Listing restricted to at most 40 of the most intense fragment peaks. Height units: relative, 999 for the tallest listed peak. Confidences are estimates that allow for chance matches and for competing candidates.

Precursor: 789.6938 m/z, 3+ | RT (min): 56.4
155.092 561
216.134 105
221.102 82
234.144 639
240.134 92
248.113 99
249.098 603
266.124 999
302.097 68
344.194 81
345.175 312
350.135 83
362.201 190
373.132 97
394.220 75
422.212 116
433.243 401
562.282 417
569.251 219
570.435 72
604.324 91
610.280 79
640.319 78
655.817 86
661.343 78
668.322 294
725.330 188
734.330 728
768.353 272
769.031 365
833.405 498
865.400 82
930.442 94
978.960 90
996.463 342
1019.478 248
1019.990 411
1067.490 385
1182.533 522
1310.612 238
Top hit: HQGVM[+15.9949]VGM[+15.9949]GQKDAYVGDEAQSK
Chance of being right: 0.99
PTMs: oxidation on M5 and oxidation on M8
Precursor mass error: -1.5 ppm
Neutral mass: 2366.060 Da
Order taken from the database: H1-Q2, G3-V4, M8-Q10, G16-D17, S21-K22
Identified fragments: 266.124 (b2) | 734.330 (y7) | 234.144 (y2) | 249.098 (b2-NH3) | 1182.533 (y11) | 833.405 (y8) | 562.282 (y5) | 433.243 (y4) | 1067.490 (y10) | 996.463 (y9) | 345.175 (y3-NH3) | 668.322 (b6) | 1310.612 (y12) | 569.251 (b5) | 362.201 (y3) | 725.330 (b7) | 422.212 (b4) | 216.134 (y2-H2O) | 248.113 (b2-H2O) | 373.132 (int GDEA) | 655.817 (y12(2+)) | 350.135 (int DAY) | 865.400 (b9-CH4SO) | 344.194 (y3-H2O) | 661.343 (b7-CH4SO) | 640.319 (a6) | 394.220 (a4) | 302.097 (int GDE)

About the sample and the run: Recorded for this sample: organism: Trichodesmium; material: colonies of mixed morphology; setting: open ocean surface, subtropical Atlantic; extract: SDS protein extract, tryptic digest. Proteolysis was carried out with trypsin. The measurements were made on Q Exactive HF.